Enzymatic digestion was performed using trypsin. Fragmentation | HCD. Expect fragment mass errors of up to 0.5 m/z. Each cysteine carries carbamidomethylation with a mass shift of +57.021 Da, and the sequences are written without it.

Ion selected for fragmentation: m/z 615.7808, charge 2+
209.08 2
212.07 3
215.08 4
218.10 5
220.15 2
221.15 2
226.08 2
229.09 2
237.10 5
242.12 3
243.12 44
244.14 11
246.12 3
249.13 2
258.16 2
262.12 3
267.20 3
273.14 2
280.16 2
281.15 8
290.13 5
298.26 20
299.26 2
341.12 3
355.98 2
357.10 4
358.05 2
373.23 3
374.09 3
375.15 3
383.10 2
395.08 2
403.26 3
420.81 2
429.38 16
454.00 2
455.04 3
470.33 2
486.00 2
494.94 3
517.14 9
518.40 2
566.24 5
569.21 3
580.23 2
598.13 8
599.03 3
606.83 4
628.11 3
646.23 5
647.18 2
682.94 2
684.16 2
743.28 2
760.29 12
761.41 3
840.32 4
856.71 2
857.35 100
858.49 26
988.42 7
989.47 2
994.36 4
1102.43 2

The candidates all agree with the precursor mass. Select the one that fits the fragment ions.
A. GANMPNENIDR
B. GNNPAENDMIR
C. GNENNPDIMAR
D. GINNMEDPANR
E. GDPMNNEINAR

Candidate A, GANMPNENIDR.

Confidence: 99%
What each peak is: {"a3": 215.08, "b3-NH3": 226.08, "b3": 243.12, "y2-NH3": 273.14, "y2": 290.13, "b4-NH3": 357.10, "b4": 374.09, "y3": 403.26, "y7++": 429.38, "y4": 517.14, "parent-H2O++": 606.83, "y5": 646.23, "y5 isotope": 647.18, "y6-NH3": 743.28, "y6": 760.29, "y6 isotope": 761.41, "y7-NH3": 840.32, "y7": 857.35, "y7 isotope": 858.49, "y8": 988.42, "y8 isotope": 989.47}